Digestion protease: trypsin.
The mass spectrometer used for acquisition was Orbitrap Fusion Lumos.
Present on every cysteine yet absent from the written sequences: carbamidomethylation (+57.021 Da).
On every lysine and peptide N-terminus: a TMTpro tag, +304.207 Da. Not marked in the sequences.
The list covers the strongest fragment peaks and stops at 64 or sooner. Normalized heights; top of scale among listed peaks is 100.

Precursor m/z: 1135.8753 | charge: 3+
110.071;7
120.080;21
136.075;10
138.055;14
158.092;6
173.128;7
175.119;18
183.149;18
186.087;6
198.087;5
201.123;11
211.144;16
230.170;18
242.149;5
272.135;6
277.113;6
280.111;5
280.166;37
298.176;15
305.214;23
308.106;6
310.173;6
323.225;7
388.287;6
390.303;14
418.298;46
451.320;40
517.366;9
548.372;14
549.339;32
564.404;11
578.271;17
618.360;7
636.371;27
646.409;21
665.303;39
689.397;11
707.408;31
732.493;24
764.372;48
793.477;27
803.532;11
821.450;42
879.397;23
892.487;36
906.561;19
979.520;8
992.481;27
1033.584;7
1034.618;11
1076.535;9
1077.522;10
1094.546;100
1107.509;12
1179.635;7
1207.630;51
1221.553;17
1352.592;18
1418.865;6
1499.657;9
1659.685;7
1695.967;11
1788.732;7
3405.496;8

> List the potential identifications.
1. LMSANASDLPLSIECFMNDIDVSGTMNR 99%

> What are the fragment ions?
175.119 y1 +R, 578.271 y5, 665.303 y6 +S, 764.372 y7 +V, 879.397 y8 +D, 992.481 y9 +I, 1107.509 y10 +D, 1221.553 y11 +N, 1352.592 y12 +M, 1499.657 y13 +F, 1659.685 y14 +C, 1788.732 y15 +E, 418.298 b1 +L, 549.339 b2 +M, 636.371 b3 +S, 707.408 b4 +A, 821.450 b5 +N, 892.487 b6 +A, 979.520 b7 +S, 1094.546 b8 +D, 1207.630 b9 +L, 158.092 y1-NH3, 272.135 y2-NH3, 618.360 b3-H2O, 689.397 b4-H2O, 1076.535 b8-H2O, 1077.522 b8-NH3, 390.303 a1, 1179.635 a9, 173.128 LS-CO internal, 183.149 LP-CO internal, 186.087 AN internal, 201.123 LS internal, 211.144 LP internal, 280.111 CF-CO internal, 280.166 PLS-H2O internal, 298.176 PLS internal, 308.106 CF internal, 120.080 imm F, 305.214 intact tag